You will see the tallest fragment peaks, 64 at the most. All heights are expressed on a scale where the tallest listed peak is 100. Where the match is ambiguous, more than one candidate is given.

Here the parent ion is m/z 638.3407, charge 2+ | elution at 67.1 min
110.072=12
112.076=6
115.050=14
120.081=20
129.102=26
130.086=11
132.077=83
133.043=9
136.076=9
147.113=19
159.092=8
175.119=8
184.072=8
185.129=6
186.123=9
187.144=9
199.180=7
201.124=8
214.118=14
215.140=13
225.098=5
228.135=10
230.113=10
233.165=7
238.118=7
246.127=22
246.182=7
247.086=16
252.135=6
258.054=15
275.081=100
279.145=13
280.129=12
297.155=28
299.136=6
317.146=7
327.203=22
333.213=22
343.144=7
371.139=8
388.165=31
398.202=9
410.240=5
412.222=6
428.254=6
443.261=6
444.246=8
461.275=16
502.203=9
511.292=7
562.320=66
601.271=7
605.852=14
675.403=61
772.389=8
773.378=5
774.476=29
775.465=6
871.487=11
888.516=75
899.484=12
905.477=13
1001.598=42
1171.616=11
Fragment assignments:
- 275.081: b2
- 888.516: y8
- 562.320: y5
- 675.403: y6
- 1001.598: y9
- 388.165: b3
- 774.476: y7
- 129.102: y1-H2O
- 327.203: internal-INV
- 333.213: y3
- 147.113: y1
- 247.086: a2
- 461.275: y4
- 258.054: b2-NH3
- 214.118: internal-NV
- 215.140: internal-IT
- 871.487: y8-NH3
- 130.086: y1-NH3
- 228.135: internal-IN
- 230.113: internal-TQ
- 186.123: internal-NV-CO
- 133.043: Imm-C(cam)
- 187.144: internal-IT-CO
- 502.203: b4
- 444.246: y4-NH3
- 371.139: b3-NH3
- 601.271: b5
- 246.182: y2
- 317.146: internal-TQS
- 443.261: y4-H2O
- 299.136: internal-TQS-H2O
Possible sequences:
* NC(+57.02)INVITQSVK [0.99]
Modified residues: carbamidomethylation on C2; Elemental formula: C53H94N16O18S; Precursor error: +1.2 ppm; Backbone bonds with an ion: 9 of 10; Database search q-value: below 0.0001; Protein: Fungal lipase-like domain-containing protein (HCBAA847_1585, A0AAI8MNK8); Residues: 136-146; Taxon: Helicobacter cinaedi; Neutral mass: 1274.667 Da; Stretches of unproven order: N1-C2

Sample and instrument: The sample analysed here came from Helicobacter cinaedi CCUG 18818 = ATCC BAA-847. The sample: strain: ATCC BAA-847. Proteins were digested with trypsin. Measurements were performed with Q Exactive HF as the instrument.